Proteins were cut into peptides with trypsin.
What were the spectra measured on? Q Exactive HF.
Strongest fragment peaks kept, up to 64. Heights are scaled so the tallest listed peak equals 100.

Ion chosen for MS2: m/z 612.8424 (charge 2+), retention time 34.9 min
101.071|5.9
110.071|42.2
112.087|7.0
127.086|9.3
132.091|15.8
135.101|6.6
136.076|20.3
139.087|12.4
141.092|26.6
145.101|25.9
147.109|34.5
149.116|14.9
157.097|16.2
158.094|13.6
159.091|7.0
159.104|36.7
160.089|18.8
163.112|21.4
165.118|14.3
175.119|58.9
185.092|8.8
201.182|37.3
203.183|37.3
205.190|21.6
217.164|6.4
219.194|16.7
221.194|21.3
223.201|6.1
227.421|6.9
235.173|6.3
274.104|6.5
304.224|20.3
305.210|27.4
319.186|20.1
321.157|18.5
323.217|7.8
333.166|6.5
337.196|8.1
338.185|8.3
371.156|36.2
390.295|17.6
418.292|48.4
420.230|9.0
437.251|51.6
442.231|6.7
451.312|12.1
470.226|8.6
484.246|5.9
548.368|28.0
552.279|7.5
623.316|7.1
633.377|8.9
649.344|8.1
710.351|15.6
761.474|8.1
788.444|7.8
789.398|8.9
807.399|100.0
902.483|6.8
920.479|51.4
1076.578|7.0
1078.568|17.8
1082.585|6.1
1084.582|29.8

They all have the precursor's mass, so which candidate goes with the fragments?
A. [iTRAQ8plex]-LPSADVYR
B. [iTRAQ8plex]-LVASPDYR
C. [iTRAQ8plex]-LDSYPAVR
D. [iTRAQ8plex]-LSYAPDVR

A = [iTRAQ8plex]-LPSADVYR.

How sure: confident, 99%
Labelled peaks: 175.119 is y1 | 338.185 is y2 | 437.251 is y3 | 552.279 is y4 | 623.316 is y5 | 710.351 is y6 | 807.399 is y7 | 418.292 is b1 | 788.444 is b5 | 158.094 is y1-NH3 | 321.157 is y2-NH3 | 420.230 is y3-NH3 | 789.398 is y7-H2O | 274.104 is int(SAD) | 371.156 is int(PSAD) | 470.226 is int(PSADV) | 112.087 is imm. R-NH3 | 136.076 is imm. Y